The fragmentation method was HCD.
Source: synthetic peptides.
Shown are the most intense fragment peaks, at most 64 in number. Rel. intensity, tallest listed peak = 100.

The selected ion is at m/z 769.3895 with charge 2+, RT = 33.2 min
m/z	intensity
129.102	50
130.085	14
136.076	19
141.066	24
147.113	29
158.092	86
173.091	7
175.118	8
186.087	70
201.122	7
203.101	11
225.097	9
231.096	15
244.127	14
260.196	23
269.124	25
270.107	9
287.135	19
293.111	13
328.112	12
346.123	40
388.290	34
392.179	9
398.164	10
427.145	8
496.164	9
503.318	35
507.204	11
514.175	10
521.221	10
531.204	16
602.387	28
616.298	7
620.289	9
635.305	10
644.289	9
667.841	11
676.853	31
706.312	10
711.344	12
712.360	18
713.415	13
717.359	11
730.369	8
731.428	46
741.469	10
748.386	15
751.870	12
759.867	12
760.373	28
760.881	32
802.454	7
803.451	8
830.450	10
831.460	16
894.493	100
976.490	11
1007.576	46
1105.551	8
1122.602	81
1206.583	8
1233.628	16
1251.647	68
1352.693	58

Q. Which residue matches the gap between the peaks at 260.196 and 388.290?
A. Taking the difference yields 128.094, in agreement with lysine (K), residue mass 128.095.

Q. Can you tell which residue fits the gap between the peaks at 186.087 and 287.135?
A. Observed 101.048, residue mass 101.048, matched to threonine (T).

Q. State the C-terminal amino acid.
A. That is lysine (K).

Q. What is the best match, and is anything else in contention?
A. NATEDLYEVDKLK
P(correct): 99%

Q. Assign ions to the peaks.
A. y1-H2O+ = 129.102 | y1-NH3+ = 130.085 | Y immonium = 136.076 | y1+ = 147.113 | a2+ = 158.092 | internal AT = 173.091 | b2+ = 186.087 | internal TE-CO = 203.101 | internal TE = 231.096 | internal DK = 244.127 | y2+ = 260.196 | b3-H2O+ = 269.124 | b3-NH3+ = 270.107 | b3+ = 287.135 | internal YE = 293.111 | internal TED-H2O = 328.112 | internal TED = 346.123 | y3+ = 388.290 | internal DLY = 392.179 | b4-H2O+ = 398.164 | y4+ = 503.318 | internal YEVD = 507.204 | b5-NH3+ = 514.175 | internal EDLY = 521.221 | b5+ = 531.204 | y5+ = 602.387 | a6+ = 616.298 | b6+ = 644.289 | y11-H2O++ = 667.841 | y11++ = 676.853 | y6-H2O+ = 713.415 | y6+ = 731.428 | prec-NH3++ = 760.881 | y7+ = 894.493 | y8+ = 1007.576 | y9+ = 1122.602 | y10-H2O+ = 1233.628 | y10+ = 1251.647 | y11+ = 1352.693